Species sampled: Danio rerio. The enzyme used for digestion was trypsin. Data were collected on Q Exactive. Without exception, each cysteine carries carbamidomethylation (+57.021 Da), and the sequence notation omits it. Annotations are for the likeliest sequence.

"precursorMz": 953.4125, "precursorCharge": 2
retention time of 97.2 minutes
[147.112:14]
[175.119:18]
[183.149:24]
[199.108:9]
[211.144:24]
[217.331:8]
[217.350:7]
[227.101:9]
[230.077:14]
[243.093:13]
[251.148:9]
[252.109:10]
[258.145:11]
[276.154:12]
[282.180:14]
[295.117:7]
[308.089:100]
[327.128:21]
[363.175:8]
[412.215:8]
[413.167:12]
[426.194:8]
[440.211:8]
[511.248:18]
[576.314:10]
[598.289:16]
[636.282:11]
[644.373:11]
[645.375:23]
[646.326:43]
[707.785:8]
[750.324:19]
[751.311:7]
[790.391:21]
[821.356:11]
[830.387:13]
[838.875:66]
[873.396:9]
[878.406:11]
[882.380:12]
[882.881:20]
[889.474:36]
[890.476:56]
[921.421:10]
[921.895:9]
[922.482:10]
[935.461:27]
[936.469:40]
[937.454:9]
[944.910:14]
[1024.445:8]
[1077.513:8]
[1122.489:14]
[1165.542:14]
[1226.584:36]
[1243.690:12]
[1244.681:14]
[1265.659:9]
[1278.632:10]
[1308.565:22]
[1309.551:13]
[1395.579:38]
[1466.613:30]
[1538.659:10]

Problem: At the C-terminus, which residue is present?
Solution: K (lysine).

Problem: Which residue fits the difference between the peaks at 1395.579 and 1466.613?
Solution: The separation is 71.034, consistent with alanine (A) at residue mass 71.037.

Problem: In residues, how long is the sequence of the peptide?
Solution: 17 residues long.

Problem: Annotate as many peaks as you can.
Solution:
ion	m/z
y(1)	147.112
b(2)	230.077
y(2)-H2O	258.145
y(2)	276.154
int. PLA	282.180
b(3)	327.128
a(4)	412.215
b(4)	440.211
b(5)	511.248
b(6)	598.289
y(6)	750.324
b(14) 2+	751.311
y(15) 2+	838.875
y(7)	878.406
prec-NH3 2+	944.910
y(9)	1122.489
y(11)	1308.565
y(12)	1395.579
y(13)	1466.613

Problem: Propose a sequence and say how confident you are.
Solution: NDPLASGEEDKETDEEK [firm]

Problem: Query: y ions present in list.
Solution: y1, y2, y6, y7, y9, y11, y12, y13 and y15.

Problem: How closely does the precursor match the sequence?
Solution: The computed m/z is 953.4134; the error is therefore -1.0 ppm.

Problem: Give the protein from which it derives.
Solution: Uncharacterized protein si:ch211-113e8.11 (si:ch211-113e8.11, A0A8M9P803), residues 183 to 199.